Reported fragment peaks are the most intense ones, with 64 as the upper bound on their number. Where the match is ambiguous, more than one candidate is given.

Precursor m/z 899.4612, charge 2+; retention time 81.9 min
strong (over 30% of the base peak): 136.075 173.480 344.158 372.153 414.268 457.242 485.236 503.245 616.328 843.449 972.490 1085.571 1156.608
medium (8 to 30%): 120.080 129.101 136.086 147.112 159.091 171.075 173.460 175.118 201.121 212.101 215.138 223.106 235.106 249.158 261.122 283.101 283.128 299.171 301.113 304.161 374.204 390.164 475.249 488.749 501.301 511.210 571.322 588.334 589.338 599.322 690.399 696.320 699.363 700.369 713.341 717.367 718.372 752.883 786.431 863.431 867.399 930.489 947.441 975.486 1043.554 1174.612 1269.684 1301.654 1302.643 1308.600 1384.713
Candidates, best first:
#1 EGNLDLAIEGGIDSPLGK [0.99]
Calculated monoisotopic mass: 1796.9156 Da; Precursor error: -4.3 ppm; Explained intensity: 29%; Cleavages seen: 12 of 17; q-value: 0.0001; Protein: Harmonin (ROHU_025169, A0A498MGB3); Residues: 518-535; Precursor neutral mass: 1796.908 Da
Identified fragments: 1156.608 y(12), 972.490 y(10), 1085.571 y(11), 616.328 y(6), 414.268 y(4), 843.449 y(9), 501.301 y(5), 511.210 b(5)-H2O, 301.113 b(3), 1384.713 y(14), 283.101 b(3)-H2O, 1269.684 y(13), 696.320 b(7)-NH3, 147.112 y(1), 129.101 y(1)-H2O, 786.431 y(8), 713.341 b(7)

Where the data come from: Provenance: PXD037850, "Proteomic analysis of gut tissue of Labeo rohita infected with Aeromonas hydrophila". The sample derives from Labeo rohita. Experimental condition: material: intestine tissue; treatment: vehicle (PBS injection); time: 48 hours post infection. The protease used was trypsin. How were the spectra acquired? On Orbitrap Fusion, using HCD.